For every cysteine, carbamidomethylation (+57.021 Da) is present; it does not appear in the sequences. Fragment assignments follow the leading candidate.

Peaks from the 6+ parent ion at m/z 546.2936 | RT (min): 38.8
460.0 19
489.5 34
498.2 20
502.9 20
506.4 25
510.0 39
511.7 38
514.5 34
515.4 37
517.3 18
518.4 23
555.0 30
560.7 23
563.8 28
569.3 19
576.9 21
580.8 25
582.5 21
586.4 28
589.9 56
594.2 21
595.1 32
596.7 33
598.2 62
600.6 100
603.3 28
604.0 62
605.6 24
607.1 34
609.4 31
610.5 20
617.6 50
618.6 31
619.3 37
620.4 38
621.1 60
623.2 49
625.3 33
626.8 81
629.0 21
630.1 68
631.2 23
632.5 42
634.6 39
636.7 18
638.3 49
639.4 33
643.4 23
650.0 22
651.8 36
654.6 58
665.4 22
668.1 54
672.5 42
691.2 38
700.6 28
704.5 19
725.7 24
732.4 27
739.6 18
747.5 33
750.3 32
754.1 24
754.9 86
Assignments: nothing assigned
Matches:
* DREIFYEREKQRKEVQERKHEQAIK (90%)
Modifications: none | Chemical formula: C141H230N46O44 | Mass error: +0.2 ppm | Matched intensity: 0% | Bond coverage: 0 of 24 | Protein match: Eukaryotic translation initiation factor 3 subunit A (tif32, O74760) | Stretches of unproven order: D1-K25

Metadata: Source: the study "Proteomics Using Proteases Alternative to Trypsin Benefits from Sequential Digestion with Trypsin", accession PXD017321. The sample material stems from Schizosaccharomyces pombe OY26. Sample conditions: strain: oy26; material: whole cell lysate; extract: in-gel digest with AspN. Proteins were proteolysed with Asp-N. Instrument = LTQ Orbitrap Elite; fragmentation = CID. MS2 resolution: low (0.5 m/z tolerance).